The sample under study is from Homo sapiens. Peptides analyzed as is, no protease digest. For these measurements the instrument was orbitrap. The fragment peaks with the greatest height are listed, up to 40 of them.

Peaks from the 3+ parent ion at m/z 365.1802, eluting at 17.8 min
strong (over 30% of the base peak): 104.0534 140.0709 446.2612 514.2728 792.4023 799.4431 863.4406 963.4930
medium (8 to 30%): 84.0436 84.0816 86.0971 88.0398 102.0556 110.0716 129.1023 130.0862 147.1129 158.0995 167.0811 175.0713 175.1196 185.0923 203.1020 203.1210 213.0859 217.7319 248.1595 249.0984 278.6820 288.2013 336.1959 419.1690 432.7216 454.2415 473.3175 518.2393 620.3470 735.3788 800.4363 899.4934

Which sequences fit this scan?
ETAGDM[Oxidation]GKLR (90%)

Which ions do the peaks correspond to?
792.4023: y7, 799.4431: y8-CH4SO, 863.4406: y8, 104.0534: immonium M, 620.3470: y5, 86.0971: immonium L/I, 84.0816: immonium K-NH3, 473.3175: y4, 175.1196: y1, 84.0436: immonium E-H2O, 203.1020: a2, 735.3788: y6, 88.0398: immonium D, 102.0556: a1, 288.2013: y2, 213.0859: b2-H2O